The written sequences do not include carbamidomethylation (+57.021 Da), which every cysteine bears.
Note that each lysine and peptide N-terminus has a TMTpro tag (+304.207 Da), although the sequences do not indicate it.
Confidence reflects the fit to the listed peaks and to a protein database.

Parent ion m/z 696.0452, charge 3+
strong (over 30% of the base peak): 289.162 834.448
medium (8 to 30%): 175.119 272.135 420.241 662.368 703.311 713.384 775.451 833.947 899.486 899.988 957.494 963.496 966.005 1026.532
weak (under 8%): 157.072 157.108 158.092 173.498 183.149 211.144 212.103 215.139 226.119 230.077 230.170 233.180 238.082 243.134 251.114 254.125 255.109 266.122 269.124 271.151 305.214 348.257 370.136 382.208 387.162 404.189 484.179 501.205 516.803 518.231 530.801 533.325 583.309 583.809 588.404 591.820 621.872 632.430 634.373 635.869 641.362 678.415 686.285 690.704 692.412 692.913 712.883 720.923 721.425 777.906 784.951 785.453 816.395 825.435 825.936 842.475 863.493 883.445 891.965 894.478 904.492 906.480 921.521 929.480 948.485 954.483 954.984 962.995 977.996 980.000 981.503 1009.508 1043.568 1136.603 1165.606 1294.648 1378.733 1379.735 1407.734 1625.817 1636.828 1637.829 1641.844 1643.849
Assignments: {"175.12": "y1 +R", "289.16": "y2 +N", "404.19": "y3 +D", "518.23": "y4 +N", "703.31": "y6 +GQ", "816.40": "y7 +L", "929.48": "y8 +I", "1026.53": "y9 +P", "591.82": "y10++ +R", "712.88": "y12++ +IE", "833.95": "y14++ +LE", "420.24": "b1 +D", "533.33": "b2 +L", "662.37": "b3 +E", "775.45": "b4 +I", "904.49": "b5 +E", "530.80": "b6++ +R", "635.87": "b8++ +PI", "692.41": "b9++ +L", "720.92": "b10++ +G", "784.95": "b11++ +Q", "899.49": "b13++ +ND", "157.11": "y1-H2O", "158.09": "y1-NH3", "271.15": "y2-H2O", "272.14": "y2-NH3", "387.16": "y3-NH3", "501.21": "y4-NH3", "686.29": "y6-NH3", "1009.51": "y9-NH3", "1165.61": "y10-NH3", "583.31": "y10-NH3++", "1294.65": "y11-NH3", "1407.73": "y12-NH3", "825.44": "y14-NH3++", "1043.57": "b6-NH3", "634.37": "a3", "183.15": "internal PI-CO", "211.14": "internal PI", "215.14": "internal LE-CO", "230.08": "internal ND", "243.13": "internal LE", "305.21": "intact tag", "583.81": "y10-NH3++ 13C", "692.91": "b9++ 13C", "713.38": "y12++ 13C", "721.43": "b10++ 13C", "785.45": "b11++ 13C", "825.94": "y14-NH3++ 13C", "834.45": "y14++ 13C", "899.99": "b13++ 13C"}
Proposed sequence: DLEIERPILGQNDNR (high)
PTMs: only the fixed ones; Mass error: -0.1 ppm; Backbone bonds with an ion: 14 of 14; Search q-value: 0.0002; Precursor neutral mass: 2085.114 Da; Order not shown by the fragments: none

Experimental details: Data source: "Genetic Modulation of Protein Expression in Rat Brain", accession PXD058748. Taxon: Rattus norvegicus. Enzyme: trypsin. Fragmentation was carried out by HCD, with Orbitrap Fusion as the instrument.